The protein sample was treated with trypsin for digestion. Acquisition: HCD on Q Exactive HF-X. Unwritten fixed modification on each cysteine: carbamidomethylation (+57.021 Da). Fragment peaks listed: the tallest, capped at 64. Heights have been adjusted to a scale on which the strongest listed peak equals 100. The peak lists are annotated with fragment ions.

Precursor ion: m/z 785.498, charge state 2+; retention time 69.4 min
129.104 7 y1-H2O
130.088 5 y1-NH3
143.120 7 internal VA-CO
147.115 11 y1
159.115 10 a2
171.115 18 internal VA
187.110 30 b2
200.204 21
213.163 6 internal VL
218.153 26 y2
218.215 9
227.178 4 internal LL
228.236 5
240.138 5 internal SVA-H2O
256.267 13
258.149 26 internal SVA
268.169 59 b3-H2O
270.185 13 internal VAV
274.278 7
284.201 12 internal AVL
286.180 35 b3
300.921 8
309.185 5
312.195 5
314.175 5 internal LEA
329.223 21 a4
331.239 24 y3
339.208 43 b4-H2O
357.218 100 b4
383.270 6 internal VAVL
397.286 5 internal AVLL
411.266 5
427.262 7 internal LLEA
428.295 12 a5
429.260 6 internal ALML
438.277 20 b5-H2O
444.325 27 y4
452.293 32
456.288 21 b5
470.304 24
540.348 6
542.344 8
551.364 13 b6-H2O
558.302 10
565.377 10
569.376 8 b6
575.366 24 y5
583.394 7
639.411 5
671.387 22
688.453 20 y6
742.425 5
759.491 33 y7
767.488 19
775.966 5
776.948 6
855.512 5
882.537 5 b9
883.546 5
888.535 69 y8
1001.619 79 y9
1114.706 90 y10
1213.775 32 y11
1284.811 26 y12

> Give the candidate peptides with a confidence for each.
1) VSVAVLLEALMLLAK (99%)

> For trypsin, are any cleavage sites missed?
None.

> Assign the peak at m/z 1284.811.
The peak at m/z 1284.811 is the ion y12, which here means the last 12 residues (AVLLEALMLLAK), charge 1+.

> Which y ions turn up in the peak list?
y1, y2, y3, y4, y5, y6, y7, y8, y9, y10, y11 and y12.